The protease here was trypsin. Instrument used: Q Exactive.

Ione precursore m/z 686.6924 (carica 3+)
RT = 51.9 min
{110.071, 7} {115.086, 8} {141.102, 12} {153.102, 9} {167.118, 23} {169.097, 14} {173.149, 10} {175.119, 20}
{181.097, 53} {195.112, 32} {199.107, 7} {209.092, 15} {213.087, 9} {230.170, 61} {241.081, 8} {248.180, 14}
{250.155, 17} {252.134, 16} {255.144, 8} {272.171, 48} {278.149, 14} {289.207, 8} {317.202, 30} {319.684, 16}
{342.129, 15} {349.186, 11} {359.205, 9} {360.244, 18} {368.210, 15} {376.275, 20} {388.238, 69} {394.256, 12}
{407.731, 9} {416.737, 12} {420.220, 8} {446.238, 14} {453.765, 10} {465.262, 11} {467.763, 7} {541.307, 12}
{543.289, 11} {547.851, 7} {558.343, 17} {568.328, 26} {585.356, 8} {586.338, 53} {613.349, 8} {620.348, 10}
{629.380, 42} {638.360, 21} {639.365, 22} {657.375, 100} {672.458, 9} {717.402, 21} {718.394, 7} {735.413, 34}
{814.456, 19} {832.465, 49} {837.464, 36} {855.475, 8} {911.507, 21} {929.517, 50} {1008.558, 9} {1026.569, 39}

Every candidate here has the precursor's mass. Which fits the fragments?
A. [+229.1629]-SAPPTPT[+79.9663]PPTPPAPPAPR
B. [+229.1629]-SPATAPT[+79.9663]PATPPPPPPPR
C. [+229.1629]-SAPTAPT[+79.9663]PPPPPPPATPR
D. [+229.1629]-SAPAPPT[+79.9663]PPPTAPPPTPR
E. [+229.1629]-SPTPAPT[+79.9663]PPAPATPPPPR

C ([+229.1629]-SAPTAPT[+79.9663]PPPPPPPATPR). Matching b and y ions: 4 for A, 6 for B, 16 for C, 6 for D and 7 for E.

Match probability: 99%
Assigned peaks: 141.102 -> internal-AP-CO; 167.118 -> internal-PP-CO; 169.097 -> internal-AP; 175.119 -> y1; 181.097 -> internal-PT-H2O; 195.112 -> internal-PP; 199.107 -> internal-PT; 230.170 -> whole tag; 255.144 -> y2-NH3; 272.171 -> y2; 289.207 -> a1; 317.202 -> b1; 319.684 -> y6^2; 359.205 -> y7-H2O^2; 360.244 -> a2; 368.210 -> y7^2; 388.238 -> b2; 407.731 -> y8-H2O^2; 416.737 -> y8^2; 465.262 -> y9^2; 541.307 -> y5; 558.343 -> a4; 568.328 -> b4-H2O; 586.338 -> b4; 620.348 -> y6-H2O; 629.380 -> a5; 638.360 -> y6; 639.365 -> b5-H2O; 657.375 -> b5; 717.402 -> y7-H2O; 735.413 -> y7; 814.456 -> y8-H2O; 832.465 -> y8; 837.464 -> b7-H3PO4; 911.507 -> y9-H2O; 929.517 -> y9; 1008.558 -> y10-H2O; 1026.569 -> y10